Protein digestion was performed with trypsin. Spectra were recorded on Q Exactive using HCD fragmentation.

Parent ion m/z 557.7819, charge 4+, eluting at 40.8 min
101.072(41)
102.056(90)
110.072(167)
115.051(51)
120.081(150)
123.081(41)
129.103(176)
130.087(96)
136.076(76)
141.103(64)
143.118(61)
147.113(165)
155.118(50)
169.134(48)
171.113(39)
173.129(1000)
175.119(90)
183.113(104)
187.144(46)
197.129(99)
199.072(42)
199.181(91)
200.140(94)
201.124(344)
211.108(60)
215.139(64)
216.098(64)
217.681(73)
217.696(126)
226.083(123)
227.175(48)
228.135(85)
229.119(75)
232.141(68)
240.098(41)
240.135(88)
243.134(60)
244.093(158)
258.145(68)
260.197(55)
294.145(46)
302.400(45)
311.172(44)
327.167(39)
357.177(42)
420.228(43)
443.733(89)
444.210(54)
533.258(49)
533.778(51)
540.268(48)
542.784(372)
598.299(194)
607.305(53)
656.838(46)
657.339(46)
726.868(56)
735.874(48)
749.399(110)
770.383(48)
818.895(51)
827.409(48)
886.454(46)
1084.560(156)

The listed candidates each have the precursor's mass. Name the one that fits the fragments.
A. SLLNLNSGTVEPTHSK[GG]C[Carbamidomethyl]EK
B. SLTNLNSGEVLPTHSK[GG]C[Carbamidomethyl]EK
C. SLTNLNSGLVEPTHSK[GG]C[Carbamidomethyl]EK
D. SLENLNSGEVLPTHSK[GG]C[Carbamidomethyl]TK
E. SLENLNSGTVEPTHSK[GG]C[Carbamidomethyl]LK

(E)
The b and y ion matches total 3 for A, 5 for B, 3 for C, 4 for D and 13 for E.

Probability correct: 99%
Peak annotations:
a2: 173.13
y8²⁺: 542.78
b2: 201.12
y9-H2O²⁺: 598.30
y1-H2O: 129.10
imm. H: 110.07
y1: 147.11
internal EN: 244.09
y8: 1084.56
internal EN-H2O: 226.08
y5: 749.40
b2-H2O: 183.11
y1-NH3: 130.09
internal NL-CO: 200.14
imm. E: 102.06
y6²⁺: 443.73
internal GTV-H2O: 240.14
internal NL: 228.14
internal VE: 229.12
internal GTV: 258.15
internal LE-CO: 215.14
internal EN-CO: 216.10
internal VE-H2O: 211.11
internal LE: 243.13
y12-H2O²⁺: 726.87
y2: 260.20
b4: 444.21
y9²⁺: 607.31
y8-H2O²⁺: 533.78
y12²⁺: 735.87
b5-NH3: 540.27
y14-H2O²⁺: 827.41
y13-H2O²⁺: 770.38
y6: 886.45
y10²⁺ isotope: 657.34
y10²⁺: 656.84
y3: 420.23
internal LEN: 357.18